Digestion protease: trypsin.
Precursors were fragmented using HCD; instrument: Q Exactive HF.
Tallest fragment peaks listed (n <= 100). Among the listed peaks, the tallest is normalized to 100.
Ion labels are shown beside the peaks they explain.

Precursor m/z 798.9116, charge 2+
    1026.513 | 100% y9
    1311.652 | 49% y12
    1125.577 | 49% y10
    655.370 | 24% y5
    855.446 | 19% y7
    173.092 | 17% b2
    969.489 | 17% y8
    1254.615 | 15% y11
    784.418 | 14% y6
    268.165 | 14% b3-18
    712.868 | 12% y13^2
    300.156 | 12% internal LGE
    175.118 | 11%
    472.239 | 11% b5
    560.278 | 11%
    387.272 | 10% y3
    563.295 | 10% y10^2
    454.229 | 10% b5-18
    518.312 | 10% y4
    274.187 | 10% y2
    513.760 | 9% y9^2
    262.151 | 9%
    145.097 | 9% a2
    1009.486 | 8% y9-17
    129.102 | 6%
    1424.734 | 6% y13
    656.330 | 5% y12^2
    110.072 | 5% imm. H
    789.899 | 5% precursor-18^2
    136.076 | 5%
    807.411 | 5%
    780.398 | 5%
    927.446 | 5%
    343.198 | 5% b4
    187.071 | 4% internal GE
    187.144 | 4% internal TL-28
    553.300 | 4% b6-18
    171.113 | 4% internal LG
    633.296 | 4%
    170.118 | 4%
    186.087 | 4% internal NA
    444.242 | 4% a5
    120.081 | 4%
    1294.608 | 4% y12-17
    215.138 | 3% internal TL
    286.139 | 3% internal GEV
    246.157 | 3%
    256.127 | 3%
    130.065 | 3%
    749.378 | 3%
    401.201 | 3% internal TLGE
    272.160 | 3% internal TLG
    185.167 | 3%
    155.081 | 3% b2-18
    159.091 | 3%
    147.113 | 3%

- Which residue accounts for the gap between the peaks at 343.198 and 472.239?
  The separation is 129.041, consistent with glutamate (E) at residue mass 129.043.

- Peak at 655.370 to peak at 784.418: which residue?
  Gap of 129.048 observed, consistent with residue mass 129.043 for glutamate (E).

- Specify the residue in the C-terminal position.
  Valine (V).

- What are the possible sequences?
    ATLGEVGNAEHMLRV (confidence 0.99)

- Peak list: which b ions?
  b2, b4 and b5.

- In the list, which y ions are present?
  y2, y3, y4, y5, y6, y7, y8, y9, y10, y11, y12 and y13.

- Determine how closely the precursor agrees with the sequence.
  The mass error is -0.2 ppm, as the calculated m/z is 798.9118.

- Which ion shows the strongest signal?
  The peak at m/z 1026.513 is the ion y9, which here means the last 9 residues (GNAEHMLRV), charge 1+.